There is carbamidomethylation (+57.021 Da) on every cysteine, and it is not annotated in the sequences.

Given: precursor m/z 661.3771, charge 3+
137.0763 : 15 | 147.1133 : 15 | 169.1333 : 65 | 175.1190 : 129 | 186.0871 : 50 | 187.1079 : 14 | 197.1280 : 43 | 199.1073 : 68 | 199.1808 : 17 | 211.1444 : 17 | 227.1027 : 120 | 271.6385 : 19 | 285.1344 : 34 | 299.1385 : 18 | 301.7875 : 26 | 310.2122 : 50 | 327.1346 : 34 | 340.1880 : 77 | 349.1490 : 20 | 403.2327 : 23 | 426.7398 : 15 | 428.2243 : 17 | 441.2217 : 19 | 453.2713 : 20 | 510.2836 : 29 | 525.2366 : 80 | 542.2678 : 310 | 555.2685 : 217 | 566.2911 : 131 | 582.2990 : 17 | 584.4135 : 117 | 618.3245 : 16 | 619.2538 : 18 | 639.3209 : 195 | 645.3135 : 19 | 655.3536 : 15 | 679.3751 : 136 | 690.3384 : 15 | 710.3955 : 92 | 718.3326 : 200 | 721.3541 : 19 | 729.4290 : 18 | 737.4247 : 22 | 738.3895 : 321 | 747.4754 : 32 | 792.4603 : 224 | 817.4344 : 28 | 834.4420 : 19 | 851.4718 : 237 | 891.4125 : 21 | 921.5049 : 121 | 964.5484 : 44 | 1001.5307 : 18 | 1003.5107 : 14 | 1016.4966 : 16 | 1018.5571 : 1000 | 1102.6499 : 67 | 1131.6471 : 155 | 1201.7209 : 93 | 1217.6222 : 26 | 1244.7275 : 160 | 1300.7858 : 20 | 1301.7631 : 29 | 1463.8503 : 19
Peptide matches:
1. NKNANPVIIPELLYLDR	0.99
Chemical formula: C90H148N24O26 | Calculated monoisotopic mass: 1981.0997 Da | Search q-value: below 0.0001 | Protein match: ubiquitinyl hydrolase 1 (SMACR_08750, A0A8S9A009) | Location: 923-939 | Species: Sordaria macrospora | Observed mass: 1981.109 Da
Assigned peaks: 1018.5571 -> y8; 738.3895 -> b7; 542.2678 -> b5; 851.4718 -> b8; 792.4603 -> y6; 639.3209 -> b6; 1244.7275 -> y10; 1131.6471 -> y9; 679.3751 -> y5; 566.2911 -> y4; 175.1190 -> y1; 921.5049 -> y7; 227.1027 -> int(PE); 710.3955 -> a7; 525.2366 -> b5-17; 340.1880 -> y5^2; 199.1073 -> int(PE-28); 169.1333 -> int(PV-28); 186.0871 -> int(NA); 310.2122 -> int(PVI); 964.5484 -> b9; 197.1280 -> int(PV); 403.2327 -> y3; 453.2713 -> int(IIPE); 271.6385 -> b5^2; 721.3541 -> b7-17; 834.4420 -> b8-17; 1001.5307 -> y8-17; 211.1444 -> int(IP); 428.2243 -> b4
Another precursor seems to contribute: HFGVNYLGQYYVVNQLYPVLKK (4+), giving 147.1133 -> y1; 285.1344 -> b2; 441.2217 -> b4; 555.2685 -> b5; 584.4135 -> y5; 718.3326 -> b6; 747.4754 -> y6; 1016.4966 -> b9

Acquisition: Sample: Sordaria macrospora. Proteins were digested with trypsin.